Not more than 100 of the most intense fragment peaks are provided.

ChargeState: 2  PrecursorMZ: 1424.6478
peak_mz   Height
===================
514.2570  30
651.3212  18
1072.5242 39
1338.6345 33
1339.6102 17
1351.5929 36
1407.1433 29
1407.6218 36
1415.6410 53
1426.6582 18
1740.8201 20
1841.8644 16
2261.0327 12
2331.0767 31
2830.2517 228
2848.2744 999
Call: SNWEAGNTFTCSVLHEGLHNHHTEK
How sure: 90%
PTMs: none
Calculated monoisotopic mass: 2847.2783 Da
Stretches of unproven order: S1-A5, G6-F9, C11-L14, H15-E16, G17-N20, H22-E24
Interpreted peaks: 514.26 (y4), 651.32 (y5), 1072.52 (y9), 1338.63 (y11), 1740.82 (y15), 1841.86 (y16), 2261.03 (y20), 1351.59 (b24²⁺), 1415.64 (prec-H2O²⁺), 2848.27 (prec)

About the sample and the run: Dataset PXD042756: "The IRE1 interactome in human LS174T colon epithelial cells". The sample under study is from Homo sapiens. Conditions of this sample: strain: LS174T; material: colon epithelial cell line. Enzymatic digestion was performed using trypsin. Spectra from Q Exactive. Where isotope peaks gave a fragment's charge, it was converted to its singly charged m/z.